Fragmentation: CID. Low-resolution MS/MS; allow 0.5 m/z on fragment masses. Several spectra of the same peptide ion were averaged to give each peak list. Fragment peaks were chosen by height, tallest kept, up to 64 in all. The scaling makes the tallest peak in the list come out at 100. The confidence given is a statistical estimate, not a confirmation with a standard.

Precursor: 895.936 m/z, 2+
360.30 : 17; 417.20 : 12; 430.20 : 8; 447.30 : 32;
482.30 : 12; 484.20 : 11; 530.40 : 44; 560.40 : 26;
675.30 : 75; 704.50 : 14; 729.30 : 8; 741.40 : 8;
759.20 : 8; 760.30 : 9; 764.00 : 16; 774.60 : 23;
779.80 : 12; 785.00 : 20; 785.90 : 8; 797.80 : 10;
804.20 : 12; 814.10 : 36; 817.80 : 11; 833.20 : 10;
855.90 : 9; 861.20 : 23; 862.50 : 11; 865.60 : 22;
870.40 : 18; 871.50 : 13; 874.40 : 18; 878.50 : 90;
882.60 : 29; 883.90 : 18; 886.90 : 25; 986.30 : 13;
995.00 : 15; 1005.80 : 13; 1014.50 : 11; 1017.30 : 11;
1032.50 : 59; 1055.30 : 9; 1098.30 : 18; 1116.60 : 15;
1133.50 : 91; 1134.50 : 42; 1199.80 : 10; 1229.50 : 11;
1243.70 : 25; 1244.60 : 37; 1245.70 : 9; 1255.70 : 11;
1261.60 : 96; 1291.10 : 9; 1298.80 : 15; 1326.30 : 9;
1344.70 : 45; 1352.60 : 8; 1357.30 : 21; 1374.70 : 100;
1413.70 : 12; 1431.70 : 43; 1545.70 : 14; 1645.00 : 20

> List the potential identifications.
DSDVLQTEEVDLSNVK [very high]

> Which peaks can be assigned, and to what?
y3+ at 360.30; b4+ at 417.20; y4-NH3+ at 430.20; y4+ at 447.30; b5+ at 530.40; y5+ at 560.40; y6+ at 675.30; b7-H2O+ at 741.40; b7+ at 759.20; y7+ at 774.60; b8-H2O+ at 870.40; b8-H2O+ M+1 at 871.50; precursor-H2O++ at 886.90; y9-H2O+ at 1014.50; b9+ at 1017.30; y9+ at 1032.50; b10+ at 1116.60; y10+ at 1133.50; y10+ M+1 at 1134.50; y11-H2O+ at 1243.70; y11+ at 1261.60; b12+ at 1344.70; y12+ at 1374.70; b13-H2O+ at 1413.70; b13+ at 1431.70; b14+ at 1545.70; b15+ at 1645.00

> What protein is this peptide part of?
Structural maintenance of chromosomes protein 6 (smc6, P53692), residues 26 to 41.

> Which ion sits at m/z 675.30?
You are looking at y6+ at m/z 675.30, which corresponds to the last 6 residues (DLSNVK), charge 1+.